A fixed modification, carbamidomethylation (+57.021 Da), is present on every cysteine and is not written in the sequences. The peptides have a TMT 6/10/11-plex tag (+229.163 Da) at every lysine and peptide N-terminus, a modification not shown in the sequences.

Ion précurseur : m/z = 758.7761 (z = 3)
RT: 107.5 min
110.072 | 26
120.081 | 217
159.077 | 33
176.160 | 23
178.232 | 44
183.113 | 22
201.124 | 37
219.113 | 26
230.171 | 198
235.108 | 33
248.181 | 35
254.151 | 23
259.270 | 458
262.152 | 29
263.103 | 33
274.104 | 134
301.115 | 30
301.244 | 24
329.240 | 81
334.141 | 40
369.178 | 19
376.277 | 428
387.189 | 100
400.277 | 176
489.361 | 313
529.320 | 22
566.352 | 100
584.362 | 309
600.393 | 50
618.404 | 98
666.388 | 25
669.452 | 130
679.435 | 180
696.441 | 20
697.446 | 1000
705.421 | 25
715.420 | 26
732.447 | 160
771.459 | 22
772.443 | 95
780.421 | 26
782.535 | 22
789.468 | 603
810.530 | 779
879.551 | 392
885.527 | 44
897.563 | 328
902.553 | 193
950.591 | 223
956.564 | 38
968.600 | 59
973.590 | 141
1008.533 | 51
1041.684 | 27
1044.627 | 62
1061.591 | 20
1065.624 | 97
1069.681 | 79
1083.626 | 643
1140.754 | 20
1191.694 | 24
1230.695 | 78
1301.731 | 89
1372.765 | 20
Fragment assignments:
376.277	y1 +K
489.361	y2 +I
618.404	y3 +E
732.447	y4 +N
789.468	y5 +G
902.553	y6 +L
973.590	y7 +A
1044.627	y8 +A
1191.694	y9 +F
329.240	b1 +V
400.277	b2 +A
584.362	b4 +PS
697.446	b5 +I
810.530	b6 +L
897.563	b7 +S
968.600	b8 +A
1083.626	b9 +D
1230.695	b10 +F
1301.731	b11 +A
1372.765	b12 +A
600.393	y3-H2O
715.420	y4-NH3
771.459	y5-H2O
772.443	y5-NH3
885.527	y6-NH3
956.564	y7-NH3
566.352	b4-H2O
679.435	b5-H2O
879.551	b7-H2O
950.591	b8-H2O
1065.624	b9-H2O
301.244	a1
669.452	a5
782.535	a6
159.077	int SA
183.113	int SI-H2O
201.124	int SI
219.113	int FA
235.108	int DF-CO
263.103	int DF
274.104	int SAD
301.115	int GNE
334.141	int ADF
387.189	int LSAD
120.081	Imm-F
230.171	tag ion
Putative IDs:
* VAPSILSADFAALGNEIK [99%]
Mods: only the fixed ones | Mass error: +1.2 ppm | Matched intensity: 89% | Bond coverage: 16 of 17 | Precursor neutral mass: 2273.306 Da | Residues the ladder does not order: P3-S4

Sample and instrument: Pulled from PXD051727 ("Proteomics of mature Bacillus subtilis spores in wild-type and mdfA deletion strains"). This sample is of Bacillus subtilis PY79 origin. Recorded for this sample: strain: PY79; material: mature spores; extract: high pH reversed-phase peptide fraction; fraction: 6. Protein digestion was performed with trypsin. Data acquired on Orbitrap Fusion.